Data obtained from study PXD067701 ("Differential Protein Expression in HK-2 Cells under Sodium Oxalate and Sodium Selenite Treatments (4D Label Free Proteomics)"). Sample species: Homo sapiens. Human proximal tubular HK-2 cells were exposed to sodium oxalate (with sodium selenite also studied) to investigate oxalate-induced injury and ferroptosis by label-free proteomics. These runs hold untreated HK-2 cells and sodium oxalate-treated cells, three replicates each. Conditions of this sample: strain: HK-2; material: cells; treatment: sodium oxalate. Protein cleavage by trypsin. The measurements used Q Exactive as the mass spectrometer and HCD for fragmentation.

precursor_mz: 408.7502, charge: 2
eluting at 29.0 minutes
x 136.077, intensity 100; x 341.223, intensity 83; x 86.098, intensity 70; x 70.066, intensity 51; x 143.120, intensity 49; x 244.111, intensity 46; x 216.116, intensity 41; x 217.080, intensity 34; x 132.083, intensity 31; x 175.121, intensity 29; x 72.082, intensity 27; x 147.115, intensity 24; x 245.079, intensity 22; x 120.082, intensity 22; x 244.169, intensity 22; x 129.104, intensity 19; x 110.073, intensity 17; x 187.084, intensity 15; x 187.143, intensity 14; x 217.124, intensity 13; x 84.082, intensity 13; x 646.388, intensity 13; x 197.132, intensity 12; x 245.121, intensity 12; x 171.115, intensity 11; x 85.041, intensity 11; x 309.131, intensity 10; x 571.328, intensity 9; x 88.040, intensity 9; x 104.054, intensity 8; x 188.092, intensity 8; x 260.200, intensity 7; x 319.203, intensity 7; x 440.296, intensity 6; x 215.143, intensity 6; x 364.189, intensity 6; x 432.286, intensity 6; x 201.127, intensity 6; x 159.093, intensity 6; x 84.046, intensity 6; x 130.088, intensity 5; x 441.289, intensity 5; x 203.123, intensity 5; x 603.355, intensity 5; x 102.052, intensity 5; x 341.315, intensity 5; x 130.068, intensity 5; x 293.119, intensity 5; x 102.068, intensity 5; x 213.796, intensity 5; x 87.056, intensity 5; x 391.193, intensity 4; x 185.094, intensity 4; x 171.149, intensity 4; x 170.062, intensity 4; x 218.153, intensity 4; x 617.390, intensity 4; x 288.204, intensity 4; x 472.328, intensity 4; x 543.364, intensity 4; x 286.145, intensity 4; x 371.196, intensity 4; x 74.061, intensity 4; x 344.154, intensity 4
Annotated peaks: 147.115 = y1 +K, 218.153 = y2 +A, 319.203 = y3 +T, 432.286 = y4 +L, 646.388 = y6 +DV, 171.115 = b2 +GL, 286.145 = b3 +D, 129.104 = y1-H2O, 130.088 = y1-NH3, 201.127 = y2-NH3, 143.120 = a2, 72.082 = immonium V, 74.061 = immonium T, 84.082 = immonium K-NH3, 86.098 = immonium L/I, 88.040 = immonium D
Peptide candidates:
1. GLDVLTAK	85%
PTMs: none; Calculated monoisotopic mass: 815.4753 Da; Error: +12.9 ppm; Bond coverage: 6 of 7; Protein's organism: Homo sapiens; Observed mass: 815.486 Da; Termini: one end was not made by the enzyme